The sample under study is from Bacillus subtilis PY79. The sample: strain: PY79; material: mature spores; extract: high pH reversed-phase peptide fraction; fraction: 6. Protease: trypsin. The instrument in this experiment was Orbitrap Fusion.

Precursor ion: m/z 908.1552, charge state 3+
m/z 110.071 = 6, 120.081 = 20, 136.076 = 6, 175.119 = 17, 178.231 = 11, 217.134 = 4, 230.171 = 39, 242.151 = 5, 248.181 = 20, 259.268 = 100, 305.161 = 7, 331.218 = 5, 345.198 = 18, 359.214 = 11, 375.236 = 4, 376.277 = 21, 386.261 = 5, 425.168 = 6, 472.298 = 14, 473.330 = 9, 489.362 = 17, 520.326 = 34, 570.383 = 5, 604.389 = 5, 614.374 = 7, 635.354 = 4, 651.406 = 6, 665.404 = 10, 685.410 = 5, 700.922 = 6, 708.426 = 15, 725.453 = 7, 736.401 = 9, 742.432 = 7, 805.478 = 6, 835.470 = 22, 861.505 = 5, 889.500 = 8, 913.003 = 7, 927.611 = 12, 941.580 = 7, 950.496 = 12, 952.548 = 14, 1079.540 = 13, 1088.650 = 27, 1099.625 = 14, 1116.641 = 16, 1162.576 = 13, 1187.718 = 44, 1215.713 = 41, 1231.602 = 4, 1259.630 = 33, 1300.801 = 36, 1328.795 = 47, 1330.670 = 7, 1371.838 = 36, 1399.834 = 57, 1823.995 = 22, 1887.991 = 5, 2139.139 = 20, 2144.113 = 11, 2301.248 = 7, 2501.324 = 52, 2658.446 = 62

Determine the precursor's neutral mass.
The expression (m/z − 1.00728) × 3 evaluates to 2721.444 Da.

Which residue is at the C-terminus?
Arginine (R)

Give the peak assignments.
{"y1": 175.119, "y4": 520.326, "y5": 635.354, "y6": 736.401, "y7": 835.470, "y8": 950.496, "y9": 1079.540, "b1": 359.214, "b2": 472.298, "b4": 725.453, "b7": 1116.641, "b8": 1215.713, "b9": 1328.795, "b10": 1399.834, "b14": 1887.991, "y2-NH3": 305.161, "y10-CH4SO": 1162.576, "y11-CH4SO": 1259.630, "y12-CH4SO": 1330.670, "b4-NH3": 708.426, "b5-NH3": 805.478, "b6-NH3": 952.548, "b7-NH3": 1099.625, "b14-CH4SO": 1823.995, "b17-CH4SO": 2139.139, "a1": 331.218, "a7": 1088.650, "a8": 1187.718, "a9": 1300.801, "a10": 1371.838, "imm F": 120.081, "cleaved tag": 230.171}

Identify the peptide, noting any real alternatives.
[+229.1629]-ELPRPFFVLAPM[+15.9949]EDVTDVVFR
ID confidence: high

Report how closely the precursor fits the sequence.
The deviation from the calculated m/z of 908.1540 is +1.3 ppm.

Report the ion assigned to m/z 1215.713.
m/z 1215.713 is labelled b8, which refers to the first 8 residues (ELPRPFFV), charge 1+.

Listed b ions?
b1, b2, b4, b7, b8, b9, b10 and b14.